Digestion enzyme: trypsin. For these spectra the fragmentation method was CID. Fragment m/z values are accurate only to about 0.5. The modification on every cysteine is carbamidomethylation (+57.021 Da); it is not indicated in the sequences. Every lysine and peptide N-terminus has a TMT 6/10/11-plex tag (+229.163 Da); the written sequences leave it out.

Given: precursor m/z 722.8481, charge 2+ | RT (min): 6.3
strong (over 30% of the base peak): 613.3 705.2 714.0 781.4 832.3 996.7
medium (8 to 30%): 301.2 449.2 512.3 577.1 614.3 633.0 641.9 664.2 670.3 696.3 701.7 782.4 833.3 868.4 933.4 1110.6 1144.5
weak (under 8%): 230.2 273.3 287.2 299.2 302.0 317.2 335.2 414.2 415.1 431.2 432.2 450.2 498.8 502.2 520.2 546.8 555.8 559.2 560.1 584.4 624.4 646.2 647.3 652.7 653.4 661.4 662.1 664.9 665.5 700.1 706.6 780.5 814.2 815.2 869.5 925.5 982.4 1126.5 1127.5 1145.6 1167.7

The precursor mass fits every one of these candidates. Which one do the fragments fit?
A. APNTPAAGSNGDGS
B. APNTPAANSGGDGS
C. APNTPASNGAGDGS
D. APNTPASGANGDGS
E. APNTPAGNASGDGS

Option D: APNTPASGANGDGS. b and y ions with a match: 13 for A, 11 for B, 14 for C, 17 for D and 11 for E.

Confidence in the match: confident
Peak annotations:
* 335.2 = y4
* 449.2 = y5
* 520.2 = y6
* 577.1 = y7
* 664.2 = y8
* 832.3 = y10
* 933.4 = y11
* 1144.5 = y13
* 301.2 = b1
* 512.3 = b3
* 613.3 = b4
* 781.4 = b6
* 868.4 = b7
* 925.5 = b8
* 996.7 = b9
* 1110.6 = b10
* 317.2 = y4-H2O
* 431.2 = y5-H2O
* 502.2 = y6-H2O
* 559.2 = y7-H2O
* 646.2 = y8-H2O
* 814.2 = y10-H2O
* 815.2 = y10-NH3
* 1126.5 = y13-H2O
* 1127.5 = y13-NH3
* 714.0 = parent-H2O²⁺
* 432.2 = y5-H2O isotope
* 450.2 = y5 isotope
* 614.3 = b4 isotope
* 782.4 = b6 isotope
* 833.3 = y10 isotope
* 869.5 = b7 isotope
* 1145.6 = y13 isotope